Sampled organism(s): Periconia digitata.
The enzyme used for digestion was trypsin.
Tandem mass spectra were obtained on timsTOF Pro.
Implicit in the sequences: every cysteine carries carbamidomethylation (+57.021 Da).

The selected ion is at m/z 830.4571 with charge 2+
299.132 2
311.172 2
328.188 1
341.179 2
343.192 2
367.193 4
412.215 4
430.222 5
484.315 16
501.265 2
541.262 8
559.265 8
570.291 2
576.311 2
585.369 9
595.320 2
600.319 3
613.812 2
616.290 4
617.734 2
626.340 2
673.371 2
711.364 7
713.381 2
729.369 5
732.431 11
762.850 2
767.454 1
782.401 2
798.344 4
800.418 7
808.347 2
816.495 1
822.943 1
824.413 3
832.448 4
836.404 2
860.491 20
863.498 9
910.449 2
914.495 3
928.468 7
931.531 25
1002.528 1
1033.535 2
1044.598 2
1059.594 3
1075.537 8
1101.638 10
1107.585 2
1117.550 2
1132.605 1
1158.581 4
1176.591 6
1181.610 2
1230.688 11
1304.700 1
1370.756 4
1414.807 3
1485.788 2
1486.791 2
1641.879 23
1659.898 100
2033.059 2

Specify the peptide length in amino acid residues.
Number of residues: 16.

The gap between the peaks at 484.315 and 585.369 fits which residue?
Gap: 101.054 | Match: threonine (T) | Residue mass: 101.048

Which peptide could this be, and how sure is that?
TGSLAEGLAQFTPVLR
Match confidence: 99%
Runners-up: none

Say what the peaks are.
precursor 1659.898
y8 931.531
y7 860.491
y4 484.315
y6 732.431
y11 1230.688
y10 1101.638
y5 585.369
b11 1075.537
b6 559.265
b6-H2O 541.262
b8-H2O 711.364
b10 928.468
b9 800.418
b12 1176.591
b8 729.369
b5 430.222
b7 616.290
b5-H2O 412.215
b12-H2O 1158.581
y13 1414.807
y8-NH3 914.495
b10-H2O 910.449
y9 1044.598
b9-H2O 782.401
b15 iso1 1486.791
b4-H2O 341.179
b15 1485.788

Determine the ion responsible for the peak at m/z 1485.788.
That peak, m/z 1485.788, is b15: the first 15 residues (TGSLAEGLAQFTPVL), charge 1+.